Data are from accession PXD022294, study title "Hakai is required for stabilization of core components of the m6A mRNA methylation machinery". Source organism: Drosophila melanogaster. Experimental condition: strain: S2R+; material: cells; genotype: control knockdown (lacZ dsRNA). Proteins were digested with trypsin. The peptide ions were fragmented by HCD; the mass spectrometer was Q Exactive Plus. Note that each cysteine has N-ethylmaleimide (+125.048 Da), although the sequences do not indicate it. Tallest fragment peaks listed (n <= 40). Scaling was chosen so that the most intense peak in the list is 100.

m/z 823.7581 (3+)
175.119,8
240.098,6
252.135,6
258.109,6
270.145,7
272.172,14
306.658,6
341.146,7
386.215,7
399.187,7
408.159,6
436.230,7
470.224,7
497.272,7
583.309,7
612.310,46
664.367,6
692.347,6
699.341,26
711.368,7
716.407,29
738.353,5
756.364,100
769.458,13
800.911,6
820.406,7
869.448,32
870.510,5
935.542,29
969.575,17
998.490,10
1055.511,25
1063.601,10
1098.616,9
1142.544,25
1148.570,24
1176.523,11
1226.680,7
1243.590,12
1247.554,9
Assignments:
175.119 → y1
272.172 → y2
386.215 → y3
612.310 → y5
306.658 → y5 2+
699.341 → y6
756.364 → y7
869.448 → y8
998.490 → y9
1055.511 → y10
1142.544 → y11
1243.590 → y12
769.458 → b7
870.510 → b8
969.575 → b9
1098.616 → b10
1226.680 → b11
664.367 → b12 2+
800.911 → b15 2+
738.353 → y7-H2O
240.098 → int EQ-H2O
258.109 → int EQ
341.146 → int PEN
Assignment: IKVNNTVTVEQTSGELGSPENPR - 99%
Calculated mass: 2468.2507 Da
Error: +0.7 ppm
Cleavages seen: 15 of 22
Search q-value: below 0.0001
Protein: Short stop, isoform H (shot, A1Z9J3)
Location: 1592-1614
Neutral mass: 2468.252 Da